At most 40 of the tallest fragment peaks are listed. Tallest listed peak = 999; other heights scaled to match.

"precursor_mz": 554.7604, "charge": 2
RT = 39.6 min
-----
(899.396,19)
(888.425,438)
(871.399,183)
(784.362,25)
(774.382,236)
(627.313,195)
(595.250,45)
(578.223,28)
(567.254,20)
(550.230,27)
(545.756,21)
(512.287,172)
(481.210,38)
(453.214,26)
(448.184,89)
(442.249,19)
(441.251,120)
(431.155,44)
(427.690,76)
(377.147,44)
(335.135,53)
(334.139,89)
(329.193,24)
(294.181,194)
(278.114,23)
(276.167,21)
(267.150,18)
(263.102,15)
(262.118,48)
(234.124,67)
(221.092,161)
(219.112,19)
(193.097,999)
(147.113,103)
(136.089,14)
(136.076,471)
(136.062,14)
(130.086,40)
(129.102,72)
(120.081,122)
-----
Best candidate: GYNFDAFFK
P(correct): 99%
Theoretical neutral mass: 1107.5025 Da | Mass error: +3.3 ppm | Intensity explained: 91% | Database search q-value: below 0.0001 | Order not shown by the fragments: G1-Y2
Ion assignments: 193.10: a2, 136.08: immonium Y, 888.43: y7, 774.38: y6, 627.31: y5, 294.18: y2, 871.40: y7-NH3, 512.29: y4, 221.09: b2, 120.08: immonium F, 441.25: y3, 147.11: y1, 448.18: int(NFDA), 334.14: int(FDA), 129.10: y1-H2O, 234.12: int(NF-CO), 335.14: b3, 262.12: int(NF), 377.15: int(NFD), 130.09: y1-NH3, 481.21: int(FDAF), 278.11: int(YN), 545.76: p-H2O²⁺, 219.11: int(AF), 263.10: int(FD)

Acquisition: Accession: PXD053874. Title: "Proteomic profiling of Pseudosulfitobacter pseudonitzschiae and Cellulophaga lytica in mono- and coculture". Organisms in this study: Cellulophaga lytica and Pseudosulfitobacter pseudonitzschiae. Experimental condition: material: cells from agar colonies; medium: RMAR agar (1.2% agar). Enzymatic digestion was performed using trypsin. MS/MS on Orbitrap Exploris 480, fragmentation by HCD.